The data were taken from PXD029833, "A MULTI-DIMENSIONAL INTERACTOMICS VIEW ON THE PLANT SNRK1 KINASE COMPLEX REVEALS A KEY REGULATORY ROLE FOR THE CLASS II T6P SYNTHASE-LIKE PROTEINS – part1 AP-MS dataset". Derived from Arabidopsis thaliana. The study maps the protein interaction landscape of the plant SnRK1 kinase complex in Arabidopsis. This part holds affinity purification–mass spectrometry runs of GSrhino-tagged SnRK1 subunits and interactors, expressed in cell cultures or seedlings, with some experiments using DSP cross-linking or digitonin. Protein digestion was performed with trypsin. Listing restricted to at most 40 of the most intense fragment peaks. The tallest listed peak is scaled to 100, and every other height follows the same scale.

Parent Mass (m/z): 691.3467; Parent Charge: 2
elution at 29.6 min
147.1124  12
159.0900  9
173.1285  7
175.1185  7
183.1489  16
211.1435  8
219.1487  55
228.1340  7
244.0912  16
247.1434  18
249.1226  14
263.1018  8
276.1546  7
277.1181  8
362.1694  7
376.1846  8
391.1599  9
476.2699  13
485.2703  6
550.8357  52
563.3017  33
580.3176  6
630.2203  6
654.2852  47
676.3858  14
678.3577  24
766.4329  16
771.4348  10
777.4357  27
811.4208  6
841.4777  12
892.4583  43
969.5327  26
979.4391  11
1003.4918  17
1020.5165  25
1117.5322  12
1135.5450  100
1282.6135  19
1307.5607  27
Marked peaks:
  147.1124 y1
  276.1546 y2
  476.2699 y4
  563.3017 y5
  676.3858 y6
  777.4357 y7
  892.4583 y8
  1020.5165 y9
  1135.5450 y10
  1282.6135 y11
  247.1434 b2
  362.1694 b3
  1003.4918 y9-17
  1117.5322 y10-18
  219.1487 a2
  244.0912 int(DQ)
  263.1018 int(FD)
  391.1599 int(FDQ)
Best match: VFDQDTISSLEK - firm
Modified residues: none
Formula: C60H96N14O23
Calculated mass: 1380.6773 Da
Precursor mass error: +1.1 ppm
Explained intensity: 57%
Bonds covered: 10 of 11
Source protein: SUPPRESSOR-OF-WHITE-APRICOT/SURP RNA-binding domain containing protein 1 (SWAP1, O49570)
Location: 391-402
Species: Arabidopsis thaliana